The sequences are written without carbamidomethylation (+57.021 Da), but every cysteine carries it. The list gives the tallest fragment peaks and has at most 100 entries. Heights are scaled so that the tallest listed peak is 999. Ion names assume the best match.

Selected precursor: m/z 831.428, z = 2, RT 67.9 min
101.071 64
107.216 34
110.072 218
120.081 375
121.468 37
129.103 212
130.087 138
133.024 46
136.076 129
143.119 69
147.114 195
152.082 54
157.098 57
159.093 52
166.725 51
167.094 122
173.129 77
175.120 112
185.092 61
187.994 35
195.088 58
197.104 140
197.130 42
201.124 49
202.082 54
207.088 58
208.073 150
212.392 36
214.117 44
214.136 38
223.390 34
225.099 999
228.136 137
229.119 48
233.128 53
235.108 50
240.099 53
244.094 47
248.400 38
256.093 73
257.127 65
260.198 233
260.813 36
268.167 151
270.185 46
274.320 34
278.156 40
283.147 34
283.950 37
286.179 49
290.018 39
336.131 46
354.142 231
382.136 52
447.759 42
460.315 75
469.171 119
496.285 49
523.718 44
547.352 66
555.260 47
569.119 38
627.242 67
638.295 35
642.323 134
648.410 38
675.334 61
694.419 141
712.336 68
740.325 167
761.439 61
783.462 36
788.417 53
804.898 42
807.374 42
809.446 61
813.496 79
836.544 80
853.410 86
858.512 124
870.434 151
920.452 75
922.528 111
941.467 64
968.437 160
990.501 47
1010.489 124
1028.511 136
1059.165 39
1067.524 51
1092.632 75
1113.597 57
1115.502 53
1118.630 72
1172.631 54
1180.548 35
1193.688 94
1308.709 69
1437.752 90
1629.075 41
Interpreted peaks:
mz,ion
110.07,imm H
120.08,imm F
129.10,y1-18
130.09,y1-17
147.11,y1
173.13,internal SL-28
197.10,a2
201.12,internal SL
207.09,b2-18
225.10,b2
229.12,internal LD
235.11,internal FS
260.20,y2
336.13,b3-18
354.14,b3
382.14,internal HED
460.32,y4
469.17,b4
547.35,y5
627.24,b6
694.42,y6
740.33,b7
809.45,y7
853.41,b8
922.53,y8
968.44,b9
1092.63,y10
1115.50,b10
1193.69,y11
1308.71,y12
1437.75,y13
Top hit: SHEDTGILDFSSLLK
Confidence: very high, 99%
Modified residues: none | Bond coverage: 12 of 14 | From protein: Myosin-binding protein C, cardiac-type (MYBPC3, Q14896) | Protein positions: 286-300 | Observed mass: 1660.841 Da

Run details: organism=Homo sapiens. Sample conditions: clinical group: histologically normal; time: adult; material: heart; extract: basic reversed-phase peptide fractionation; method: basic reversed-phase fractionation, LTQ Orbitrap Velos; fraction: 16. Fragmentation | HCD.